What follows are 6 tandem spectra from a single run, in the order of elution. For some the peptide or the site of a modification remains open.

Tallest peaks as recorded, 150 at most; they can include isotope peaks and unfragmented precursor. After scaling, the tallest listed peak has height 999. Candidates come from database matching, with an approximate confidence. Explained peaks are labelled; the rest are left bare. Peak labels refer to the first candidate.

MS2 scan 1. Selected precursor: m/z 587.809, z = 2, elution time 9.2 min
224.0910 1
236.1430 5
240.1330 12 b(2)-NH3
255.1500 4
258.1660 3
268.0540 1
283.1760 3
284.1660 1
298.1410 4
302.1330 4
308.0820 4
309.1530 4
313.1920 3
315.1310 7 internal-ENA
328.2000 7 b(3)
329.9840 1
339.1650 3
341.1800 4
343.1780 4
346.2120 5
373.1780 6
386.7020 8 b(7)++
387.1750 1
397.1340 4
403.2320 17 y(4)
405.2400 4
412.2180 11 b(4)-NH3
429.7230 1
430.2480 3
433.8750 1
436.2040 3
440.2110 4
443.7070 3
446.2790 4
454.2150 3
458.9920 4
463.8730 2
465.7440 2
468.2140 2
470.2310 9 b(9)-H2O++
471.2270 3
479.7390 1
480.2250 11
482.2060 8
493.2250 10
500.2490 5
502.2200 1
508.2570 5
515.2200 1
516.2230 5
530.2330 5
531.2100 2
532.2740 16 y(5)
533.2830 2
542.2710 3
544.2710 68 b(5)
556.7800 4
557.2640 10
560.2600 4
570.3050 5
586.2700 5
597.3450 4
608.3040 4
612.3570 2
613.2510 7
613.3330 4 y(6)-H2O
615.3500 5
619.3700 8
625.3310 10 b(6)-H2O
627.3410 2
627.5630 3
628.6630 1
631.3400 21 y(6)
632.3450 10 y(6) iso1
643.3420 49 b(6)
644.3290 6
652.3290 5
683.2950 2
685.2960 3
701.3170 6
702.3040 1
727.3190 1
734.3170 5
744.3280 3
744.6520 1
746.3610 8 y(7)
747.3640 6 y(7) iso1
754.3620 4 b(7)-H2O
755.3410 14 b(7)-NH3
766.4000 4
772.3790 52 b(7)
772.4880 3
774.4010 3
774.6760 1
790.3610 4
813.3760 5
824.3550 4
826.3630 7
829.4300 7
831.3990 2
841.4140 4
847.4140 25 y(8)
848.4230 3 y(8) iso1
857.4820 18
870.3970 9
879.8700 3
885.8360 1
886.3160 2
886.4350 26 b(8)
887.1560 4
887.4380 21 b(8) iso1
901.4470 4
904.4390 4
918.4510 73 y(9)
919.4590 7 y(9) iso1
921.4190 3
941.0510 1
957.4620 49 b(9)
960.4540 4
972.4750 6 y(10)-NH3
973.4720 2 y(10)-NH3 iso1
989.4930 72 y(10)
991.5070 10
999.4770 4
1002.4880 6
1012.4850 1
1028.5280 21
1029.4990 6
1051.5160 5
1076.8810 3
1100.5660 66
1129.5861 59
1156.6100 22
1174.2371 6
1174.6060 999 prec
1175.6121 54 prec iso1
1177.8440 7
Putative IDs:
1. K[Carbamidomethyl]AATDVENAAK (fair, 70%)
2. [Carbamidomethyl]-KAATDVENAAK (speculative, 15%)
Too few site-determining ions to place the modification firmly.

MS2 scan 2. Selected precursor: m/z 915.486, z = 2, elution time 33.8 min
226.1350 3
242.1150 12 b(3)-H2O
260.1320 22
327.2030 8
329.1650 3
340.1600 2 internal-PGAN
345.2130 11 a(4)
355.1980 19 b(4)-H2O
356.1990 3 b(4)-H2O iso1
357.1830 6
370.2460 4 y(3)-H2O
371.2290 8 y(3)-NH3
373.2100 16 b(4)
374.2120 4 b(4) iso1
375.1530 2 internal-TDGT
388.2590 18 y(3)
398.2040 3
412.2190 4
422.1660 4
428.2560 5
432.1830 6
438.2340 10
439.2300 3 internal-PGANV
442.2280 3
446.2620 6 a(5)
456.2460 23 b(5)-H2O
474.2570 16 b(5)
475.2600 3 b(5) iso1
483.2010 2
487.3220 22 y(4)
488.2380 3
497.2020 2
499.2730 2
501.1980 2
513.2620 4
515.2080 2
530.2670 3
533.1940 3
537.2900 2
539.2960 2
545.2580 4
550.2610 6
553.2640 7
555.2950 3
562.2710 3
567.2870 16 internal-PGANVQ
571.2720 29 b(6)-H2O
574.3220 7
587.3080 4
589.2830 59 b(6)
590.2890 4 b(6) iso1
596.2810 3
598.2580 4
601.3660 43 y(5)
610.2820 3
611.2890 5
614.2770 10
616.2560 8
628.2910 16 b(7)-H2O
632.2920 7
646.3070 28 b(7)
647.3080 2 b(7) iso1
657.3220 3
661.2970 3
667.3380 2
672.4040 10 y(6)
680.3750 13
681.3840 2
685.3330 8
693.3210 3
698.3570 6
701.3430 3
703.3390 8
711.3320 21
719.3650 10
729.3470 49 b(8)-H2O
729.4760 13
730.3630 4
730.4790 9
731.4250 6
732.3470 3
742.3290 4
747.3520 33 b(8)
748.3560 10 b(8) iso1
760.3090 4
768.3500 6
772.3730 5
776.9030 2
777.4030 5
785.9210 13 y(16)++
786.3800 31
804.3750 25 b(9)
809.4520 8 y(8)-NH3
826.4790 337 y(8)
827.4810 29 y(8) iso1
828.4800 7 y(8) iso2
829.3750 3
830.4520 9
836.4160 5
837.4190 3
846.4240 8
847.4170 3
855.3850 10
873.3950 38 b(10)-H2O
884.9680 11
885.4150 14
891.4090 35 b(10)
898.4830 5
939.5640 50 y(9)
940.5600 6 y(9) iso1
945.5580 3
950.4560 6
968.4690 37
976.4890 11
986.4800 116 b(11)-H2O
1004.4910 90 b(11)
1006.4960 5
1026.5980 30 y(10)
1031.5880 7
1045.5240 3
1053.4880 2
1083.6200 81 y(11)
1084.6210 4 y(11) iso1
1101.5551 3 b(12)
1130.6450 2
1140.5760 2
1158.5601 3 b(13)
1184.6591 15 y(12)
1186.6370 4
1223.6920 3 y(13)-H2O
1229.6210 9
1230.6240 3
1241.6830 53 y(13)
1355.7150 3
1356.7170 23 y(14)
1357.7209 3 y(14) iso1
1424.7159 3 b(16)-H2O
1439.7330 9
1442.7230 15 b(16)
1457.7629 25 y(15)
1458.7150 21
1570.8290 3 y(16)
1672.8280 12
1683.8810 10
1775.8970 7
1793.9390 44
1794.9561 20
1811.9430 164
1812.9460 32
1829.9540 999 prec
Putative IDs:
1. TGTITDGTGSLPGANVQIK (firm, 99%)

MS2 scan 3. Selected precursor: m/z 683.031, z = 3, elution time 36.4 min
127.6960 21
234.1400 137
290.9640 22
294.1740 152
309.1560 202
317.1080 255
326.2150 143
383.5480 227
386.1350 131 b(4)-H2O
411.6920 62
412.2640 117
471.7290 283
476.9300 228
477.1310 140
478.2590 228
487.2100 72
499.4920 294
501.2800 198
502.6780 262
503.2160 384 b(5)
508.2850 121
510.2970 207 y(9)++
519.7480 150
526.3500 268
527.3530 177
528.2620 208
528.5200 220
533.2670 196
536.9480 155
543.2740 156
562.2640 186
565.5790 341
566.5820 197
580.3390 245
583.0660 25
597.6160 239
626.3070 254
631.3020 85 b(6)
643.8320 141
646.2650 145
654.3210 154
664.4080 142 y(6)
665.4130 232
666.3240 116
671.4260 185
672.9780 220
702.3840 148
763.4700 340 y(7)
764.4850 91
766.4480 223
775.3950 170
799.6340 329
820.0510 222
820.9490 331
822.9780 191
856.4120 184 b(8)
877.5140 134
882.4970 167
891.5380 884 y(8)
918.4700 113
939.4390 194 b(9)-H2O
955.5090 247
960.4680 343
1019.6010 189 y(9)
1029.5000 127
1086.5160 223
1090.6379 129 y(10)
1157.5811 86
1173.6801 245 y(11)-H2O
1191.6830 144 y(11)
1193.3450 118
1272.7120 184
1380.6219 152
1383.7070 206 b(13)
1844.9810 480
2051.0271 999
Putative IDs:
1. SDSNVKPQTAQQVSLGLFK (good, 90%)

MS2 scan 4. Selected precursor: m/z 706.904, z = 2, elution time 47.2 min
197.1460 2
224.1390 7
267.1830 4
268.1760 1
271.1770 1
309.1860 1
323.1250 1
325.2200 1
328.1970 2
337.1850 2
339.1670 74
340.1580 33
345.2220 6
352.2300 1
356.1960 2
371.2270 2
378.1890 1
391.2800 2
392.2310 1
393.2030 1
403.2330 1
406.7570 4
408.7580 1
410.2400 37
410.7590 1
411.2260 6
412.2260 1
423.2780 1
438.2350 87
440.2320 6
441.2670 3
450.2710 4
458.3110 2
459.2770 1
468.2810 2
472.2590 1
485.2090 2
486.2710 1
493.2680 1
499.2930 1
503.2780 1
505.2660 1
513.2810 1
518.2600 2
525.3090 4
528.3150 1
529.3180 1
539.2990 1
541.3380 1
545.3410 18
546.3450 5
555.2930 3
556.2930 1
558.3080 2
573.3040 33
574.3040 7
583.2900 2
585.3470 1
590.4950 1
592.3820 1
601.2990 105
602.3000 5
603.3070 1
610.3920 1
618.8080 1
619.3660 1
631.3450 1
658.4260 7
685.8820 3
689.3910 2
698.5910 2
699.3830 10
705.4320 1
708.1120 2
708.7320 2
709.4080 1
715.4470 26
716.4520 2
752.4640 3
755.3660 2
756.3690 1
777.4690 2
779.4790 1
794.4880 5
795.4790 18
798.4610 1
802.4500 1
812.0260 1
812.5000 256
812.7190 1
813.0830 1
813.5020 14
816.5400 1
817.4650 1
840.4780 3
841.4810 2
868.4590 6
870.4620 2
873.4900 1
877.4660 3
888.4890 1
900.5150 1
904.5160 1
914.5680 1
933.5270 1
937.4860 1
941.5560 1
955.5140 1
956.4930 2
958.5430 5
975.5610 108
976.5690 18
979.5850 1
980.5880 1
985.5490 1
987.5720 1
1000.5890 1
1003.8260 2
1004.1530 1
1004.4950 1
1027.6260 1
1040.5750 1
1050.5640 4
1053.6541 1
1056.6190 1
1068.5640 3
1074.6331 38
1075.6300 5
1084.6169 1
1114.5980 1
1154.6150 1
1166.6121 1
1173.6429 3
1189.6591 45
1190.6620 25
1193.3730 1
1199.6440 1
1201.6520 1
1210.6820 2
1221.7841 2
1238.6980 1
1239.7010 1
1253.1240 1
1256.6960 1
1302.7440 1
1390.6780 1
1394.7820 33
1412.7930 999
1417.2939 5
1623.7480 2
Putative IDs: no confident match

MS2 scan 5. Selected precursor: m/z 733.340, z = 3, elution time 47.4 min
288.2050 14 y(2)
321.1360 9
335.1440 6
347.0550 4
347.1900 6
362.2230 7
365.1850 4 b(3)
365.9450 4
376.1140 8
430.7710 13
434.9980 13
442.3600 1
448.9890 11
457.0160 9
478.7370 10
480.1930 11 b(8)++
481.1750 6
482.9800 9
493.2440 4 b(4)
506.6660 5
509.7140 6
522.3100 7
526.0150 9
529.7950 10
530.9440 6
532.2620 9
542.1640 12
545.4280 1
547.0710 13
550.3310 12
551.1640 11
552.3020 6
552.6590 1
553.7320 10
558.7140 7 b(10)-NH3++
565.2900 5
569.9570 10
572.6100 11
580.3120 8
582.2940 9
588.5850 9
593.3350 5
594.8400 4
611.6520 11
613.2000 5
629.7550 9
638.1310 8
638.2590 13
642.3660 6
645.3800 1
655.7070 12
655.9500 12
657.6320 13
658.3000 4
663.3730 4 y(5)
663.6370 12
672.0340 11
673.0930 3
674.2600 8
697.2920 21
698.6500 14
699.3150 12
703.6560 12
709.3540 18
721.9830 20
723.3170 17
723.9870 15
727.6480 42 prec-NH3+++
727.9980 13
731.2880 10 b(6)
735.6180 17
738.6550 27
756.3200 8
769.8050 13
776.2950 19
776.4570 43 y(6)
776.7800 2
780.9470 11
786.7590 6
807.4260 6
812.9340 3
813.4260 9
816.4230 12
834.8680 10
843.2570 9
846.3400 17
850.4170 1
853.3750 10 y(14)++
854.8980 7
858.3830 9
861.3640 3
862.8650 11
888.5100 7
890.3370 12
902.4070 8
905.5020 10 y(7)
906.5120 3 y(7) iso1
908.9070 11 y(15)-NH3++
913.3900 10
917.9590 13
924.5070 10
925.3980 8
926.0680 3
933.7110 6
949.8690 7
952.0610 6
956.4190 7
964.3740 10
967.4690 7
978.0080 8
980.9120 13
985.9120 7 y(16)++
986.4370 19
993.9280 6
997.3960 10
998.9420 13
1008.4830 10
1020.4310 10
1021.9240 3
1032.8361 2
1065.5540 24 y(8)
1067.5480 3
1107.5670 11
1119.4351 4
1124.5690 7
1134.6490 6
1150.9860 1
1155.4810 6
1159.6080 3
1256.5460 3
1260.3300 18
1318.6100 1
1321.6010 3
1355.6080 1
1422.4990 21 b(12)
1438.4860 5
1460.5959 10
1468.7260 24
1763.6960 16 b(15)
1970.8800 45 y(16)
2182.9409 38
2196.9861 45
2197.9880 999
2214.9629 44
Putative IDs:
1. NIHQAEIDSSC[Carbamidomethyl]ELIDFLR + a calcium ion in place of two protons (+37.947 Da) (site open) (tentative, 40%)
2. none of these (tentative, 60%)

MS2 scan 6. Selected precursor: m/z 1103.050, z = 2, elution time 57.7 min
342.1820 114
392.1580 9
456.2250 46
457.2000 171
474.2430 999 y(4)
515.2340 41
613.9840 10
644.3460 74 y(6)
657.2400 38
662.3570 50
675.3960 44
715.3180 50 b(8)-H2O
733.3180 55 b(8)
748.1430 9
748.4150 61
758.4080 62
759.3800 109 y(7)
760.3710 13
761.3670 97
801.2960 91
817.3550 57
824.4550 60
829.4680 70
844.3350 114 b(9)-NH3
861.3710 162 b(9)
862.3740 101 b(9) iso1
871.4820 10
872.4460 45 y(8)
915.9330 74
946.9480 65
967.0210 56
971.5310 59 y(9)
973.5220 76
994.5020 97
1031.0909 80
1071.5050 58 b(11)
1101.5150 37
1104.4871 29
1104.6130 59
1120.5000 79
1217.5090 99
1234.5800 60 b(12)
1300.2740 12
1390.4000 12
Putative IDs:
1. GNSSVSNSQPLYVIDGIPMLN (good, 90%)

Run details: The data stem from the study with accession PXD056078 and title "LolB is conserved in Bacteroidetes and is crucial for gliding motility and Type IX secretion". The sample comes from Flavobacterium johnsoniae. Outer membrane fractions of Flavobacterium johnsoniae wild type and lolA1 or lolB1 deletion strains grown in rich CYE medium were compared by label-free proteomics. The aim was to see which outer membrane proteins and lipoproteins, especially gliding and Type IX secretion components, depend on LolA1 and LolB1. enzyme=trypsin. Instrument used: timsTOF Pro.